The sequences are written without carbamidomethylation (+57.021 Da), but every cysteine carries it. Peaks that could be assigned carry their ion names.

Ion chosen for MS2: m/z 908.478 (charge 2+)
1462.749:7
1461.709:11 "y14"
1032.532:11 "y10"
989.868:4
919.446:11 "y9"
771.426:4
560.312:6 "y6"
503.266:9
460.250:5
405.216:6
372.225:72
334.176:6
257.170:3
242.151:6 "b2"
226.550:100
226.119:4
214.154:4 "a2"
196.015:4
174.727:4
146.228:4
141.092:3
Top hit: QLISENVLTEEAATAAR, 90%
Calculated mass: 1814.9374 Da | Bond coverage: 5 of 16 | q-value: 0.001 | From protein: Transketolase-like pyrimidine-binding domain-containing protein (FOMPIDRAFT_1029469, S8EC30) | Order not fixed by the main ion series: Q1-L2, S4-V7, T9-E11, A12-R17

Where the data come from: Sample: Fomitopsis pinicola. Proteins run briefly into SDS-PAGE, excised as a single band, trypsin digested; peptides analysed by LC-MS/MS on an Orbitrap (Q-Exactive HF / Exploris 480). Proteins were proteolysed with trypsin. Instrument | Orbitrap Exploris 480.